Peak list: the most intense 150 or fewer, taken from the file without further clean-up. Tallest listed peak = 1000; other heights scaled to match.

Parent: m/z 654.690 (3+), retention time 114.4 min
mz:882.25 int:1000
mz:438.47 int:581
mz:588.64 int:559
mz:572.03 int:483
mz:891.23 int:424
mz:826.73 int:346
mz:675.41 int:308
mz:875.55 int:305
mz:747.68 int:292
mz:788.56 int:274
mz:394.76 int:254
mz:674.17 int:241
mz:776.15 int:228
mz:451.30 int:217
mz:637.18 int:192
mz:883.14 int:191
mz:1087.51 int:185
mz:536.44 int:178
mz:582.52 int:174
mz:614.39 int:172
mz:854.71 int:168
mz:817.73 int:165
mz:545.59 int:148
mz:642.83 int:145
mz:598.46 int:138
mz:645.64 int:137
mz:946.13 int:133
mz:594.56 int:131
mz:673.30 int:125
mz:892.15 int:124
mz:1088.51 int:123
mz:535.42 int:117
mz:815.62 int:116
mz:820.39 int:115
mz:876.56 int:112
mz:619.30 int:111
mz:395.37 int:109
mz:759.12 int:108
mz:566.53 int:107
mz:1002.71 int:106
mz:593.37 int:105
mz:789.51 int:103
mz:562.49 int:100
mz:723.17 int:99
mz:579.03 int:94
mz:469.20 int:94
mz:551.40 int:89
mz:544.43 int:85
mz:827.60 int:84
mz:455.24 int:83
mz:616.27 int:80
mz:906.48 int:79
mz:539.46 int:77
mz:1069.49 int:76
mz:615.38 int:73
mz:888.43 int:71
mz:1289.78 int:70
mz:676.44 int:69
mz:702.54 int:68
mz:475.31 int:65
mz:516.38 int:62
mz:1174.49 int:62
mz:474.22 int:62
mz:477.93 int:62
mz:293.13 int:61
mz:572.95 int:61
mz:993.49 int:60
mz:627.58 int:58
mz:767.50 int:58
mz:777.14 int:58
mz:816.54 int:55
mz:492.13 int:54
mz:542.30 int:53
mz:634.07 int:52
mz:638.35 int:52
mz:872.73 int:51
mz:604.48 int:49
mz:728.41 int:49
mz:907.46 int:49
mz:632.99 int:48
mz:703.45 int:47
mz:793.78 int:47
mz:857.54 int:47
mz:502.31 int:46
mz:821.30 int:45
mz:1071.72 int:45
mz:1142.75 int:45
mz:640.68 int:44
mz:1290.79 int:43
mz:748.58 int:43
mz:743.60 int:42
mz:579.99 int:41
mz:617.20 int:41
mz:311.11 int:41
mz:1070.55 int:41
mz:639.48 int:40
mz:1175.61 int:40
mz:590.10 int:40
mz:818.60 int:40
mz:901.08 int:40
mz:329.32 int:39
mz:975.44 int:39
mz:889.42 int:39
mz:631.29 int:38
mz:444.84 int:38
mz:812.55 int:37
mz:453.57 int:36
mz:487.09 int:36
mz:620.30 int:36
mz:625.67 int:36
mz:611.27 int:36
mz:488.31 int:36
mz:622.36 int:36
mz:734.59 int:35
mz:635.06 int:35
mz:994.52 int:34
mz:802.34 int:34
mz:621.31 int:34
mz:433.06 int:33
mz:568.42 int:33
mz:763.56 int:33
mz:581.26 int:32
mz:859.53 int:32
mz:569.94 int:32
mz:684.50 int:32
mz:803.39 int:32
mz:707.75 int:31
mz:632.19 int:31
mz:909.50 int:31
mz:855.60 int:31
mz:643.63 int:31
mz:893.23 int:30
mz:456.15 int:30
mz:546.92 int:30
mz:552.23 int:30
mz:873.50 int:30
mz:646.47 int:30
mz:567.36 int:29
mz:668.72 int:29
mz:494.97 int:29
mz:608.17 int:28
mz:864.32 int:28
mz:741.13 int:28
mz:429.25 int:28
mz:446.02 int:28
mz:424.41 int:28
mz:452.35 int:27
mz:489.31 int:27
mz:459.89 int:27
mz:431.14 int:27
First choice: (+304.21)-AVSLLSPVAFGFGTEY (prob. 99%)
Modifications: a TMTpro tag on the N-terminus
Molecular formula: C87[13C]7H141N17[15N]2O26
Monoisotopic mass: 1961.0471 Da
Intensity explained: 45%
Bond coverage: 13 of 15
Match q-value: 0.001
Protein: Retinal-specific phospholipid-transporting ATPase ABCA4 (ABCA4, P78363)
Protein's organism: Homo sapiens
Precursor neutral mass: 1961.048 Da
Stretches of unproven order: A1-V2, P7-V8
Ion assignments:
- 311.11: y2
- 469.20: y4
- 616.27: y5
- 673.30: y6
- 820.39: y7
- 1087.51: y10
- 1174.49: y11
- 475.31: b2
- 562.49: b3
- 675.41: b4
- 788.56: b5
- 875.55: b6
- 438.47: b6^2+
- 1071.72: b8
- 536.44: b8^2+
- 1142.75: b9
- 572.03: b9^2+
- 1289.78: b10
- 645.64: b10^2+
- 674.17: b11^2+
- 747.68: b12^2+
- 776.15: b13^2+
- 826.73: b14^2+
- 891.23: b15^2+
- 293.13: y2-H2O
- 802.34: y7-H2O
- 857.54: b6-H2O
- 882.25: b15-H2O^2+
- 617.20: y5 isotope
- 676.44: b4 isotope
- 789.51: b5 isotope
- 821.30: y7 isotope
- 876.56: b6 isotope
- 1088.51: y10 isotope
- 1175.61: y11 isotope
- 1290.79: b10 isotope

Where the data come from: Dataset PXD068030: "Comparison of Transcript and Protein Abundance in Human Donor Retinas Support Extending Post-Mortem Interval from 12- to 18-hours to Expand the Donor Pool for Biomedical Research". The biological source of the sample is Homo sapiens. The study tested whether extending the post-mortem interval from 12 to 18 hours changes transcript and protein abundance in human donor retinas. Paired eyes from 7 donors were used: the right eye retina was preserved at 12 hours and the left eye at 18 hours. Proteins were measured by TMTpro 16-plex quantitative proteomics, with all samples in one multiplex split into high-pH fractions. Sample conditions: material: retina (macular punch inferior to fovea); mixed in multiplex: post-mortem interval 12 h and 18 h, 7 donors; fraction: high pH fraction 33% acetonitrile. Protein digestion was performed with trypsin. MS2 spectra: CID, acquired on Orbitrap Eclipse. Fragment masses are of low resolution, good to about 0.5 m/z.